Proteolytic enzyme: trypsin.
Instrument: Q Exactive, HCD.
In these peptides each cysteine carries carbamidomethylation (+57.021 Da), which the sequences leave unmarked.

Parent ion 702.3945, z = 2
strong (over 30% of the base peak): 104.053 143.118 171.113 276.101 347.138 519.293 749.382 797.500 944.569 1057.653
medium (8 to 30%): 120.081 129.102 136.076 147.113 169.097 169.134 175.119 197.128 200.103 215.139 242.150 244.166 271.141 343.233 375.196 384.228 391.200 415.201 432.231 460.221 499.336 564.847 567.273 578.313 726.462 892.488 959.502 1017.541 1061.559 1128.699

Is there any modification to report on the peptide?
No, none to report.

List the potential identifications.
1) SGMALFANLRPVK	99%

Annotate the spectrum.
104.053 [immonium M], 120.081 [immonium F], 129.102 [y1-H2O], 147.113 [y1], 169.134 [int PV-CO], 197.128 [int PV], 276.101 [b3], 343.233 [y3], 347.138 [b4], 432.231 [a5], 460.221 [b5], 499.336 [y4], 564.847 [y10++], 726.462 [y6], 797.500 [y7], 944.569 [y8], 1057.653 [y9], 1061.559 [b10], 1128.699 [y10]